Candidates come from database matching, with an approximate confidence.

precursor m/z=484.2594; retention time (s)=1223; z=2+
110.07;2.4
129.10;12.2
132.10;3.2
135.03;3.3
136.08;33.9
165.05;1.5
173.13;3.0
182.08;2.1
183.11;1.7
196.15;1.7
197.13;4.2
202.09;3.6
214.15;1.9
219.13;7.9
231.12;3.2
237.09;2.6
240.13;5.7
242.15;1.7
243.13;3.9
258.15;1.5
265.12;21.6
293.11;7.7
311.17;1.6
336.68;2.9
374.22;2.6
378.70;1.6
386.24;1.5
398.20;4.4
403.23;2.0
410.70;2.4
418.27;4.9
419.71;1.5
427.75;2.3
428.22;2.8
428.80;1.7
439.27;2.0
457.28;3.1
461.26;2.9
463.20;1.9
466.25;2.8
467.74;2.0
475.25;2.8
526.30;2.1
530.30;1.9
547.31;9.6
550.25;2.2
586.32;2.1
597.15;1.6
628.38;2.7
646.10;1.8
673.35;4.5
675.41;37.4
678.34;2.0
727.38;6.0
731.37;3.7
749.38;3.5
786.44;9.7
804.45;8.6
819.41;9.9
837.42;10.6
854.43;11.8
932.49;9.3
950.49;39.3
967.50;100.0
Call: YEKEKASL
Estimated confidence: secure, 99%
Modifications: none
Molecular formula: C43H70N10O15
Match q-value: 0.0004
Protein match: Elongation factor 1-beta (EEF1B2, P24534)
Residues: 62-69
Observed mass: 966.504 Da
Peak assignments: 132.10 y1, 219.13 y2, 418.27 y4, 547.31 y5, 675.41 y6, 804.45 y7, 293.11 b2, 550.25 b4, 678.34 b5, 749.38 b6, 786.44 y7-18, 731.37 b6-18, 265.12 a2, 475.25 prec-18^2+, 967.50 prec, 386.24 internal KEK, 457.28 internal KEKA, 136.08 Y immonium

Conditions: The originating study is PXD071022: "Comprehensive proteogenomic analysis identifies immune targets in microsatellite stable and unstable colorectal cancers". The sample derives from Homo sapiens. Experimental condition: material: primary tumor tissue (colon); clinical group: colorectal signet ring cell carcinoma; extract: HLA class I peptides (W6/32 immunoprecipitation). Sample preparation did not include digestion with a protease. These spectra were measured on Orbitrap Ascend.